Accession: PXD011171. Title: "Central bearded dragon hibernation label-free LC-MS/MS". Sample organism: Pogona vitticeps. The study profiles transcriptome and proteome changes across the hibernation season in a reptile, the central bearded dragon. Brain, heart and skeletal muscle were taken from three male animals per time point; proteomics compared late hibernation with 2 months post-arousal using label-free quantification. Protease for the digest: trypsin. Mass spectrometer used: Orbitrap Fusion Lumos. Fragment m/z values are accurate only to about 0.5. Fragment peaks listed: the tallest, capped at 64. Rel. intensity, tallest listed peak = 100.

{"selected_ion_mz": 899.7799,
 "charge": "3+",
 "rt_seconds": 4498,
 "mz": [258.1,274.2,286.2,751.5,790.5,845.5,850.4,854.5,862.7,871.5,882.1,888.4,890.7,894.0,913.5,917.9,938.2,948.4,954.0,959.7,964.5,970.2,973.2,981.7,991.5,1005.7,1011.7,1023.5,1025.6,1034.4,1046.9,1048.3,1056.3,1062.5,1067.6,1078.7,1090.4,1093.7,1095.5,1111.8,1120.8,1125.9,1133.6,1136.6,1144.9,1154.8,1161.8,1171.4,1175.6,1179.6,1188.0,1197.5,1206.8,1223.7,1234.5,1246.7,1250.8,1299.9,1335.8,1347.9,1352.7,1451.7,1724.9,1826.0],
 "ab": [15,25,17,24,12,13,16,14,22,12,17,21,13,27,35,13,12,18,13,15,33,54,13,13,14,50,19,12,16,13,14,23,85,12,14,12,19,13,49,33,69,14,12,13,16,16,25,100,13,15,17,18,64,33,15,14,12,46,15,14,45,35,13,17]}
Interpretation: VGEATETALTC(+57.02)LVEKMNVFNTDVR
Confidence: 99%
Precursor mass error: +1.1 ppm; Matched intensity: 58%; From protein: Calcium-transporting ATPase (ATP2A1, A0ABM5GSL3); Residues: 437-460; Order taken from the database: G2-E3, F19-D22, V23-R24
Matched peaks: y2 = 274.2, y6 = 751.5, y7 = 850.4, y8 = 964.5, y9 = 1095.5, y10 = 1223.7, y11 = 1352.7, y12 = 1451.7, y14 = 1724.9, y15 = 1826.0, y15^2+ = 913.5, y16^2+ = 970.2, y17^2+ = 1005.7, y18^2+ = 1056.3, y19^2+ = 1120.8, y20^2+ = 1171.4, y21^2+ = 1206.8, y23^2+ = 1299.9, b3 = 286.2, b11 = 1133.6, b12 = 1246.7, a3 = 258.1, p-H2O^3+ = 894.0